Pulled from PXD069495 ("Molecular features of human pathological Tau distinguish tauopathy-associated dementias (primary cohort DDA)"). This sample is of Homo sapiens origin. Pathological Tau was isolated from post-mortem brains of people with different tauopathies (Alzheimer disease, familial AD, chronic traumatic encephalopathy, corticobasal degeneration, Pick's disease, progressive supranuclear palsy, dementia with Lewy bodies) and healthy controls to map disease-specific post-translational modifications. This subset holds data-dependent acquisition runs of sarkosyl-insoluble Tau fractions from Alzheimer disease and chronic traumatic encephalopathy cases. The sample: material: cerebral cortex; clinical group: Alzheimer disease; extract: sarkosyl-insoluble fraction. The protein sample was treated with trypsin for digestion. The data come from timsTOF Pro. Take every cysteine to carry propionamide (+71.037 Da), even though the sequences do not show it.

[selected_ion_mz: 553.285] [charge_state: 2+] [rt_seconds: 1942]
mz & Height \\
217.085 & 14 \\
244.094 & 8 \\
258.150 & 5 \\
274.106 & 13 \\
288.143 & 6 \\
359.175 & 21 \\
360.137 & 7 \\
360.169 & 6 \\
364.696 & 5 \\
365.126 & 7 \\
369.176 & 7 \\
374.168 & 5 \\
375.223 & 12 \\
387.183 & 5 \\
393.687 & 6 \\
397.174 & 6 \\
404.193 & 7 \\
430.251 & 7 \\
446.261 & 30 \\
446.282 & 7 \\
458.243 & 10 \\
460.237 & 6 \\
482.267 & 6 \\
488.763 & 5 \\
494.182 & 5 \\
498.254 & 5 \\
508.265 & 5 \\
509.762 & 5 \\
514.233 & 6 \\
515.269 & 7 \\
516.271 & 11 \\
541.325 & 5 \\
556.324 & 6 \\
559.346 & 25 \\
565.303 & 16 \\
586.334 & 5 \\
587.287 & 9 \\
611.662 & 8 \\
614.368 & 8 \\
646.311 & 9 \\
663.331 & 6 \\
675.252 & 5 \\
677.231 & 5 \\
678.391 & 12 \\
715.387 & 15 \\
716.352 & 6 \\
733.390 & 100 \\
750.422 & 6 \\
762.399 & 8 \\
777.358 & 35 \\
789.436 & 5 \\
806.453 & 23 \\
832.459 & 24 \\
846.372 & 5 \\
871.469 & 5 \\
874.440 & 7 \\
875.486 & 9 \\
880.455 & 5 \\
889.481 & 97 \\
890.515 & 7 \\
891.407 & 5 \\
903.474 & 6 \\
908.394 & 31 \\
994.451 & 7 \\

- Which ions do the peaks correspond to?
  733.390 -> y6 | 889.481 -> y8 | 446.261 -> y4 | 559.346 -> y5 | 832.459 -> y7 | 359.175 -> CLA internal | 715.387 -> y6-H2O | 217.085 -> b2 | 274.106 -> b3 | 375.223 -> y3 | 458.243 -> VCLA internal | 716.352 -> y6-NH3 | 258.150 -> y2-H2O | 541.325 -> y5-H2O | 509.762 -> y9++ | 871.469 -> y8-H2O

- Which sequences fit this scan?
  SEGVCLAVEK (confident)

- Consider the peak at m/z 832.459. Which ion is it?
  m/z: 832.459 | Ion: y7 | Description: the last 7 residues (VCLAVEK), charge 1+

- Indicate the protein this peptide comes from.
  Proteasome subunit alpha type-5 (PSMA5, P28066), residues 43 to 52.

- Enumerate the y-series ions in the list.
  y3, y4, y5, y6, y7, y8 and y9.

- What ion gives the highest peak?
  m/z 733.390 is labelled y6, which refers to the last 6 residues (CLAVEK), charge 1+.